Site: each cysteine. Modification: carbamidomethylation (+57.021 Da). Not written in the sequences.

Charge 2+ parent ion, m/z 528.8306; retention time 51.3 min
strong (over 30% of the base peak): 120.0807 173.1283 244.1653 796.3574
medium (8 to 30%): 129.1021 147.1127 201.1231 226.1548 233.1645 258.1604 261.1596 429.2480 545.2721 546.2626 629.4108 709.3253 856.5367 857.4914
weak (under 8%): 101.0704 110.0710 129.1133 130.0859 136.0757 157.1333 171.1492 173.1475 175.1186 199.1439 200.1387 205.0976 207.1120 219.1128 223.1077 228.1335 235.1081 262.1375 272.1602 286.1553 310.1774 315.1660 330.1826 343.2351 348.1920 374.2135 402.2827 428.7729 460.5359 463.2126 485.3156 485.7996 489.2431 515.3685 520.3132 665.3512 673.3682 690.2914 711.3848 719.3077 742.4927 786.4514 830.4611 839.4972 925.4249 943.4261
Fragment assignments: 175.1186 y1 +R | 402.2827 y3 +VK | 515.3685 y4 +I | 629.4108 y5 +N | 742.4927 y6 +L | 856.5367 y7 +N | 428.7729 y7^2 | 485.3156 y8^2 +L | 201.1231 b2 +SL | 315.1660 b3 +N | 173.1283 a2 | 520.3132 p-NH3^2 | 129.1133 imm R
Leading candidate: SLNLNIVKR
Reliability: 99%
Modified residues: none | Elemental formula: C46H85N15O13 | Monoisotopic mass: 1055.6451 Da | Error: +1.4 ppm | Intensity explained: 23% | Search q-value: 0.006 | Neutral mass: 1055.647 Da | Residues whose order the peaks leave open: V7-K8
Likely interfering peptide: LFSYGDAQR (2+), giving 261.1596 b2 | 348.1920 b3 | 374.2135 y3 | 489.2431 y4 | 546.2626 y5 | 709.3253 y6 | 796.3574 y7 | 943.4261 y8

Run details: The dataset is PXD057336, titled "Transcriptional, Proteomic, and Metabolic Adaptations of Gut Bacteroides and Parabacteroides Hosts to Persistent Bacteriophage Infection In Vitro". Proteolysis: trypsin. Fragmentation was carried out by HCD, with Orbitrap Exploris 480 as the instrument.